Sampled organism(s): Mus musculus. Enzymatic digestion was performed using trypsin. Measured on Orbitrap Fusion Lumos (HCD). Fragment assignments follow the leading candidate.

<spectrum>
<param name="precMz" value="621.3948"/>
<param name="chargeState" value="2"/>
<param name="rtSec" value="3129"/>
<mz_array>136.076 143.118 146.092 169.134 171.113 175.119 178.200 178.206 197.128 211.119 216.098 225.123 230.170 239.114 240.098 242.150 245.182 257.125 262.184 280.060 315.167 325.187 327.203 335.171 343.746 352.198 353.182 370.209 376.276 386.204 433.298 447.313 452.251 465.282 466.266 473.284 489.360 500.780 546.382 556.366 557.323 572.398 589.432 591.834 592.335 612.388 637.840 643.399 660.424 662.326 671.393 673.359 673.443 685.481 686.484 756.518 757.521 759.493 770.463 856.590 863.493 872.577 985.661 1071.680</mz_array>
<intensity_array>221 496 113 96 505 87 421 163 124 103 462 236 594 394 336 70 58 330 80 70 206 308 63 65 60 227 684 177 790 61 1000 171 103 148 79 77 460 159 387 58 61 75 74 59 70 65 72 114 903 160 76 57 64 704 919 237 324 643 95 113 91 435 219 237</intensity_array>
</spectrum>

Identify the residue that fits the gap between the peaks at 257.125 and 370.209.
The peaks are 113.084 apart, matching leucine or isoleucine (L/I) with residue mass 113.084.

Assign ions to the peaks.
376.276: y1, 433.298: y2, 546.382: y3, 660.424: y4, 759.493: y5, 872.577: y6, 985.661: y7, 257.125: b2, 370.209: b3, 643.399: y4-NH3, 239.114: b2-H2O, 240.098: b2-NH3, 352.198: b3-H2O, 353.182: b3-NH3, 465.282: b4-H2O, 466.266: b4-NH3, 612.388: parent-H2O 2+, 143.118: internal-IG-CO, 171.113: internal-IG, 242.150: internal-QI, 327.203: internal-LVN, 230.170: cleaved tag

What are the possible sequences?
QQILVNIGK[+229.1629]
Confidence in the match: near certain, 99%

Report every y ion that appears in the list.
y1, y2, y3, y4, y5, y6 and y7.

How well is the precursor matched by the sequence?
The deviation from the calculated m/z of 621.3926 is +3.6 ppm.

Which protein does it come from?
Gasdermin-D (Gsdmd, Q9D8T2), residues 312 to 320.